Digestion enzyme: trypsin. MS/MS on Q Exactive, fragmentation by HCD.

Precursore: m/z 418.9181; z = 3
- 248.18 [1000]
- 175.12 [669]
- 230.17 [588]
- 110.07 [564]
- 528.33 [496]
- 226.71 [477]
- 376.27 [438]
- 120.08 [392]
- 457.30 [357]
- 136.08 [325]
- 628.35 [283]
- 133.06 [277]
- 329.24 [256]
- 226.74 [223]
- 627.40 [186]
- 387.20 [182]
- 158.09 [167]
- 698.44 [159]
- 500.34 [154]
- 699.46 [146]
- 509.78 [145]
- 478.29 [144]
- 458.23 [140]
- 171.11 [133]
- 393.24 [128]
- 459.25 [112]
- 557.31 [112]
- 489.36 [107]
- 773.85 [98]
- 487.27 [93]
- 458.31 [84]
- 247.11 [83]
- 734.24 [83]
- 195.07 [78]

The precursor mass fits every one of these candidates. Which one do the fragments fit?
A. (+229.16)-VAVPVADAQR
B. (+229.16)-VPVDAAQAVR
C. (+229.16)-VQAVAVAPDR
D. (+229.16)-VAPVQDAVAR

Answer: C

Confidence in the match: very likely
Peak annotations:
| m/z | ion |
|---|---|
| 175.12 | y1 +R |
| 387.20 | y3 +PD |
| 458.23 | y4 +A |
| 557.31 | y5 +V |
| 628.35 | y6 +A |
| 329.24 | b1 +(+229.16)-V |
| 457.30 | b2 +Q |
| 528.33 | b3 +A |
| 627.40 | b4 +V |
| 698.44 | b5 +A |
| 158.09 | y1-17 |
| 500.34 | a3 |
| 230.17 | tag ion |
| 458.31 | b2 M+1 |
| 699.46 | b5 M+1 |